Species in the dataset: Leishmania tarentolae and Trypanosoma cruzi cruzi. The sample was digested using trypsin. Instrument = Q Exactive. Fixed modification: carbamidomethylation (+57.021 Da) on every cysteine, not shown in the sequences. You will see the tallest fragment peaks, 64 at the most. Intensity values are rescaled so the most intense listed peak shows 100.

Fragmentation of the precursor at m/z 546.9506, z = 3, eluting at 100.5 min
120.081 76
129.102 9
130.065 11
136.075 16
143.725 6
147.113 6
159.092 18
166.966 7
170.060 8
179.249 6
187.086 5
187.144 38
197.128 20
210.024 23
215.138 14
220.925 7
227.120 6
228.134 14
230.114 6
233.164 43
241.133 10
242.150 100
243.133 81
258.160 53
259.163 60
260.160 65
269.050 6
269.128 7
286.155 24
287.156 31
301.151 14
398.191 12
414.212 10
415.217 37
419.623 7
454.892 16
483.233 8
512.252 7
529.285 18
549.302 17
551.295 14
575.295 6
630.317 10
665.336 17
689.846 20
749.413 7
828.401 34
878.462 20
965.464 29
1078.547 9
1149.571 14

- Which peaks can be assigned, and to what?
  551.295 -> y5, 665.336 -> y6 +N, 828.401 -> y7 +Y, 965.464 -> y8 +H, 483.233 -> y8 2+, 1078.547 -> y9 +L, 1149.571 -> y10 +A, 575.295 -> y10 2+, 689.846 -> y12 2+ +TQ, 630.317 -> y11-H2O 2+, 233.164 -> a2, 301.151 -> int(TQA), 414.212 -> int(LHY), 120.081 -> immonium F, 136.075 -> immonium Y

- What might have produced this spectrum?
  FLTQALHYNTGFAR
Chance of being right: 99%

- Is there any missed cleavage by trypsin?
  Count: 0.

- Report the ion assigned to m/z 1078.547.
  That's y9 at m/z 1078.547, in other words the last 9 residues (LHYNTGFAR), charge 1+.